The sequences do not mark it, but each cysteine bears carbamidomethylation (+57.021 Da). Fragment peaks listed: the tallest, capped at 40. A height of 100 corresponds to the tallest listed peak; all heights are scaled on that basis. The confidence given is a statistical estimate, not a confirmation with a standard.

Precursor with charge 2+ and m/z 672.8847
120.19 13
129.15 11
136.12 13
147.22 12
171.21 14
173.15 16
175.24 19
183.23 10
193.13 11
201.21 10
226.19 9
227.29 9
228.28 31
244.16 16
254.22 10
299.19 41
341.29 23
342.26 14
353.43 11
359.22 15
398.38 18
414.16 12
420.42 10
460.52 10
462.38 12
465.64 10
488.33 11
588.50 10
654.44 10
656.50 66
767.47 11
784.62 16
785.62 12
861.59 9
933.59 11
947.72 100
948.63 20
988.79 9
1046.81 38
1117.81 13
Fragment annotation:
* 175.24 = y1
* 488.33 = y4
* 656.50 = y6
* 784.62 = y7
* 947.72 = y8
* 1046.81 = y9
* 1117.81 = y10
* 129.15 = b2
* 228.28 = b3
* 299.19 = b4
* 398.38 = b5
* 136.12 = imm. Y
* 948.63 = y8 M+1
Sequence: GAVAVYQPALTVR
Confidence in the match: 0.99
Not ruled out: none found
Molecular formula: C61H101N17O17 | Mass error: -1.0 ppm | Share of listed intensity explained: 55% | Cleavages seen: 8 of 12 | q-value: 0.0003 | Source protein: ABC transporter, periplasmic substrate-binding protein, putative (DR_A0135, Q9RZ18) | Location: 306-318 | Organism: Deinococcus radiodurans | Measured neutral mass: 1343.755 Da | Order not shown by the fragments: G1-A2, P8-A9, L10-V12

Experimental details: Origin (species): Deinococcus radiodurans R1 = ATCC 13939 = DSM 20539. Conditions of this sample: strain: R1 (ATCC 13939); material: whole-cell lysate; genotype: wild type; treatment: 8-oxoG-modified RNA bait; medium: TGY; time: harvested at OD600 0.8; extract: RNA affinity pull-down eluate. Digestion of the proteins employed trypsin. How were the ions fragmented? By HCD. Fragment masses are of low resolution, good to about 0.5 m/z.